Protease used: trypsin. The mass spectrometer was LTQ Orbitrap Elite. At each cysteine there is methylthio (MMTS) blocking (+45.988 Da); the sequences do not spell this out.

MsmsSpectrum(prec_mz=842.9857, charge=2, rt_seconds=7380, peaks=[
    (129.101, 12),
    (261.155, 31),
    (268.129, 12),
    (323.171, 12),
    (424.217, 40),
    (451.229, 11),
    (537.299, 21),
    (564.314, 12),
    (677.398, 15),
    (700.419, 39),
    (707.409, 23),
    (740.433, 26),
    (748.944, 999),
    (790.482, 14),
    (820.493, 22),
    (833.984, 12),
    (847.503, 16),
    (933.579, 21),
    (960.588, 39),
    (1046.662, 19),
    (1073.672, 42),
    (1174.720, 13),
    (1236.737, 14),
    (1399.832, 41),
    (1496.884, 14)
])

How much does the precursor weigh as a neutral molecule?
Neutral mass: 1683.957 Da; formula: (m/z − 1.00728) × 2.

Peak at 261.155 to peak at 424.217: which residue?
Gap 163.062: tyrosine (Y), residue mass 163.063.

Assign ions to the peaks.
m/z 261.155: y2
m/z 424.217: y3
m/z 537.299: y4
m/z 707.409: y6
m/z 820.493: y7
m/z 933.579: y8
m/z 1046.662: y9
m/z 1174.720: y10
m/z 1399.832: y12
m/z 700.419: y12^2+
m/z 1496.884: y13
m/z 748.944: y13^2+
m/z 129.101: y1-18
m/z 740.433: y13-17^2+
m/z 268.129: b3-18
m/z 833.984: prec-18^2+
m/z 323.171: internal PPQ
m/z 451.229: internal PPQQ
m/z 564.314: internal PPQQL
m/z 677.398: internal PPQQLI

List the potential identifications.
STPPQQLILGIIYNK
Confidence: confident, 99%